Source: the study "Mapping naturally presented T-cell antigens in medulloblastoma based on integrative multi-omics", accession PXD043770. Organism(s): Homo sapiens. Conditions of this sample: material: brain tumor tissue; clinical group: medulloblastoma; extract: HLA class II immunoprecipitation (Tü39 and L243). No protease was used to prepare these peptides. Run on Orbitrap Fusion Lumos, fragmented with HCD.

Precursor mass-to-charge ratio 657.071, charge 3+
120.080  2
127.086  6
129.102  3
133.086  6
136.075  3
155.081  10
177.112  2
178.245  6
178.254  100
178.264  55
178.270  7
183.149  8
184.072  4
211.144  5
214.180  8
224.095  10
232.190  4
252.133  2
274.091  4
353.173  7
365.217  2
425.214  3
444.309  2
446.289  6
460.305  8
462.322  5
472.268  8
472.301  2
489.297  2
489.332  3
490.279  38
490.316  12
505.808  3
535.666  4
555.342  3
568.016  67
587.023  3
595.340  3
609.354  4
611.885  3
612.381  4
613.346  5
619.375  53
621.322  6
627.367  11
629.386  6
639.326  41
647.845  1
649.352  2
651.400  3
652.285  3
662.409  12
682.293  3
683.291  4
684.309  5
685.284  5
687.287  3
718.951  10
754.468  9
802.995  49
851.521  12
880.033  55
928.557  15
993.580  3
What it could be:
  IPGPPALTLVPAELVRIRG (confidence 99%)
Matched intensity: 43%
Bond coverage: 10 of 18
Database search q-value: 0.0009
Protein match: Macrophage colony-stimulating factor 1 receptor (CSF1R, P07333)
Species: Homo sapiens
Stretches of unproven order: P11-G19
Interpreted peaks: a2+ (183.149), b2+ (211.144), internal PGP (252.133), b4+ (365.217), y9++ (505.808), y10++ (555.342), y16+++ (568.016), y17+++ (587.023), y11++ (611.885), y11++ iso1 (612.381), y18+++ (619.375), precursor-NH3+++ (651.400), y12++ (662.409), y13++ (718.951), y14++ (754.468), y15++ (802.995), y16++ (851.521), y17++ (880.033), y18++ (928.557), y9-NH3+ (993.580)